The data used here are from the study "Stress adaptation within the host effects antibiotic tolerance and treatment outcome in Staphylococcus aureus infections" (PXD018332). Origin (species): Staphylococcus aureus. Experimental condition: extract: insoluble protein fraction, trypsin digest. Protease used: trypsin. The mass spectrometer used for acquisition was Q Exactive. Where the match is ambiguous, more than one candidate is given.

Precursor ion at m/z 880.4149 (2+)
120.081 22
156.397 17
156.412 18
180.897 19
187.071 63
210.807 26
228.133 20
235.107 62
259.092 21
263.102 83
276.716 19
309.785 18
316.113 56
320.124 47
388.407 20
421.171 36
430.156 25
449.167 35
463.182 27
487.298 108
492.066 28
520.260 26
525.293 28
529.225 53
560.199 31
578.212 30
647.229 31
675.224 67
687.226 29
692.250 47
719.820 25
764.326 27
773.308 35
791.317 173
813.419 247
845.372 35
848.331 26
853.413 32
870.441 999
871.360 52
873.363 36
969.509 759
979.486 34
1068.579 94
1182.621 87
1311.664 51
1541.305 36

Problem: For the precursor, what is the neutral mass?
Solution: (m/z − 1.00728) × 2 = 1758.815 Da.

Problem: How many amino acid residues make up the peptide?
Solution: The peptide is 16 residues long.

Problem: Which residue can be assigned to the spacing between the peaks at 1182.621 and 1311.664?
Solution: The spacing comes out at 129.043. That corresponds to glutamate (E), residue mass 129.043.

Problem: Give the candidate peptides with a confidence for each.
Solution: DFGEENVVGPNDNVVR
Probability: 0.99

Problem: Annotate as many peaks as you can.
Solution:
870.441 → y(8)
969.509 → y(9)
813.419 → y(7)
791.317 → b(7)
487.298 → y(4)
1068.579 → y(10)
1182.621 → y(11)
263.102 → b(2)
675.224 → b(6)-NH3
187.071 → int(GE)
235.107 → a(2)
316.113 → int(GEE)
1311.664 → y(12)
692.250 → b(6)
320.124 → b(3)
421.171 → a(4)
873.363 → b(8)-NH3
449.167 → b(4)
773.308 → b(7)-H2O
853.413 → y(8)-NH3
560.199 → b(5)-H2O
578.212 → b(5)
463.182 → int(FGEE)
430.156 → int(GEEN)
120.081 → imm. F
259.092 → int(EE)

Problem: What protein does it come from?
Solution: ATP-dependent helicase/nuclease subunit A (addA, Q99VC3), residues 762 to 777.